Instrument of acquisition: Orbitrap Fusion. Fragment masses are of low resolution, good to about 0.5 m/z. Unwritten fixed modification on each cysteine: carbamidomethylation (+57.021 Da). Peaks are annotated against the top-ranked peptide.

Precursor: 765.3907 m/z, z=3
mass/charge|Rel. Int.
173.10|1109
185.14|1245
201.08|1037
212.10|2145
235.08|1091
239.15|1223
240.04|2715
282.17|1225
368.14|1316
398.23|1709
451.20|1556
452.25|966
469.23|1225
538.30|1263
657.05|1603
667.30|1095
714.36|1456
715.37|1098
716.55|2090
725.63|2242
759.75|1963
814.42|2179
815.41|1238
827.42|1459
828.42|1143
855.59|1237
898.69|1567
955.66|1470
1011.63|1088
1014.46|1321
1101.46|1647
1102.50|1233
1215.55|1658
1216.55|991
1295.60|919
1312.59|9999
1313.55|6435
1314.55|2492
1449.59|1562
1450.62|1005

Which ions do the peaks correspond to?
  185.14 y_1 +R[Label:13C(6)15N(4)]
  282.17 y_2 +P
  538.30 y_4 +QQ
  667.30 y_5 +E
  1014.46 y_8 +SLF
  1101.46 y_9 +S
  1215.55 y_10 +N
  1312.59 y_11 +P
  657.05 y_11^2
  1449.59 y_12 +H
  725.63 y_12^2
  855.59 y_14^2 +FI
  955.66 y_16^2 +TV
  1295.60 y_11-NH3
  239.15 b_2-H2O
  240.04 b_2-NH3
  368.14 b_3-NH3
  469.23 b_4-NH3
  714.36 b_6-H2O
  827.42 b_7-H2O
  814.42 y_6 or b_14^2
  1102.50 y_9 iso1
  1216.55 y_10 iso1
  1313.55 y_11 iso1
  1450.62 y_12 iso1

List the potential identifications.
- QQQTVFIHPNSSLFEQQPR[Label:13C(6)15N(4)] [very strong, 99%]